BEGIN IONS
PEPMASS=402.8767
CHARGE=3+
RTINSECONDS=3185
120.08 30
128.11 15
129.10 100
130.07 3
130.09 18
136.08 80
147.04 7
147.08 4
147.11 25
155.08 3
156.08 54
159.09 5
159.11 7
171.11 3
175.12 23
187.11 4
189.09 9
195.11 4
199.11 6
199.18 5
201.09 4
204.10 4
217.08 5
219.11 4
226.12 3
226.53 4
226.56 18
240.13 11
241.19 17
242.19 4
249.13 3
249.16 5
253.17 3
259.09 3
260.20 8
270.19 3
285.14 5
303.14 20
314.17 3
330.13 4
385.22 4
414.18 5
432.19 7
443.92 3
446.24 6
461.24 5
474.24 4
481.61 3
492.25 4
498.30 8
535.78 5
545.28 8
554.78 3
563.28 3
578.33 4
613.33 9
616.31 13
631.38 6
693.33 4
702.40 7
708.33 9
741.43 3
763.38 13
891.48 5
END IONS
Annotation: 156.08 y1 | 303.14 y2 | 432.19 y3 | 545.28 y4 | 616.31 y5 | 763.38 y6 | 891.48 y7 | 446.24 y7++ | 187.11 b2 | 285.14 y2-H2O | 414.18 y3-H2O | 159.11 a2 | 314.17 internal ALE | 461.24 internal FALE | 120.08 imm(F)
Call: VSEKFALEFH, firm, 99%
Modifications: none
Explained intensity: 27%
Backbone bonds with an ion: 8 of 9
Protein match: Phosphate propanoyltransferase (Ferpe_1605, H9UDS1)
Position in protein: 164-173
Residues the ladder does not order: V1-S2

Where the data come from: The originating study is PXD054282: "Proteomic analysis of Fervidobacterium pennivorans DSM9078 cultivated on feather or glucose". Organism of origin: Fervidobacterium pennivorans DSM 9078. Sample details: strain: DSM 9078; genome: CP003260. The peptides result from digestion with trypsin. Spectra from Orbitrap Exploris 480.